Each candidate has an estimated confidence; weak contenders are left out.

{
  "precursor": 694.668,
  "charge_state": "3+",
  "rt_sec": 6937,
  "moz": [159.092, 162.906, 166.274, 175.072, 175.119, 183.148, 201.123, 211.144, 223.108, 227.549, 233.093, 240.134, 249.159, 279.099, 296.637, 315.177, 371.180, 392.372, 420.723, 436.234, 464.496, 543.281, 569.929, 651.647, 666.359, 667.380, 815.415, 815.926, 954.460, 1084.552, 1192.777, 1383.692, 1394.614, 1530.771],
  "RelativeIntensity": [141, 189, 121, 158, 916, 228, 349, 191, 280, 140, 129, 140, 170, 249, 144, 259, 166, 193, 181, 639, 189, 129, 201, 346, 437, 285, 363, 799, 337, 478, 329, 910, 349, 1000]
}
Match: SSYDVFGLEFRDGAYSLR 90%
PTMs: none; Elemental formula: C94H136N24O30; Bonds covered: 7 of 17; Precursor neutral mass: 2080.982 Da
Assignments: [(175.12, "y1"), (666.36, "y6"), (1084.55, "y9"), (1383.69, "y12"), (1530.77, "y13"), (815.42, "y14++"), (175.07, "b2"), (201.12, "int(SL)"), (279.10, "int(YD)")]

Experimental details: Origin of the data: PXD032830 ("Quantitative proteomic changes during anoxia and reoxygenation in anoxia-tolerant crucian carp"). Peptides were produced with trypsin as the protease. Acquisition was done on Q Exactive.